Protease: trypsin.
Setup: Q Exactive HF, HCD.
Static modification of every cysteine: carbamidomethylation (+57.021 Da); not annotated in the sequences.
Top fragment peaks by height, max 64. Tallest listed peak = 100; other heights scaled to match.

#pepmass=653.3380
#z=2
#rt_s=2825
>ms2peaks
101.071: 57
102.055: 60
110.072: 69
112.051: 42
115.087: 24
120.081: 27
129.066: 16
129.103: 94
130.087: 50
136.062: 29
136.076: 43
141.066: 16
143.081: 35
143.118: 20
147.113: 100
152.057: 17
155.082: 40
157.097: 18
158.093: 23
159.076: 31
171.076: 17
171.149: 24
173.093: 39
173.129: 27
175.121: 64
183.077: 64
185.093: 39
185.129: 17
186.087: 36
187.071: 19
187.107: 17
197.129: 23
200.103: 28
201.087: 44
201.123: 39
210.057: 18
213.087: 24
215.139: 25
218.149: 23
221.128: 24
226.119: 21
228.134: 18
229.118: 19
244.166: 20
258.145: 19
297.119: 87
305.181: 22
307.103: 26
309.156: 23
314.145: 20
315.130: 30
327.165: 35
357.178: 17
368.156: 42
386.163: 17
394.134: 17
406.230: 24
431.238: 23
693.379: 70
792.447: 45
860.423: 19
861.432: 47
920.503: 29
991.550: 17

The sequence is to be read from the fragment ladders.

The precursor at m/z 653.3380, charge 2+, has a neutral mass of 1304.661 Da.

y ions read from the C-terminal end; the starting point is water plus a proton (19.018):
y1 147.113: +128.095 = K
y2 218.149: +71.036 = A
y3 305.181: +87.032 = S
y4 406.230: +101.049 = T
y(n) 693.379: +287.149 = a gap that may be M + R (this step gives no order)
y(n) 792.447: +99.068 = V
y(n) 920.503: +128.056 = Q
y(n) 991.550: +71.047 = A
The gap from the last y ion to the whole peptide (MH+) is 314.12, which corresponds to a gap that may be Q + W (this step gives no order)

b ladder (N-terminus first), start = proton (1.007):
b2 201.087: +200.080 = a gap that may be A + E (this step gives no order)
b3 315.130: +114.043 = N
b4 386.163: +71.033 = A

Combined: <gap 200.080>NAQV<gap 287.149>TSAK. These steps give only the mass of each gap.

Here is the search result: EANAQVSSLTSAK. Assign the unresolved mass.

200.080: EA, 200.080 by calculation
287.149: SSL, 287.148 by calculation
Whole peptide: calculated 1304.657 Da, measured 1304.661.

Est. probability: 0.99
Identified fragments:
ion	m/z
y1+	147.113
y2+	218.149
y3+	305.181
y4+	406.230
y7+	693.379
y8+	792.447
y9+	920.503
y10+	991.550
b2+	201.087
b3+	315.130
b4+	386.163
y1-H2O+	129.103
y1-NH3+	130.087
y2-NH3+	201.123
b2-H2O+	183.077
b3-H2O+	297.119
b4-H2O+	368.156
a1+	102.055
a2+	173.093
internal NAQ	314.145
immonium Q	101.071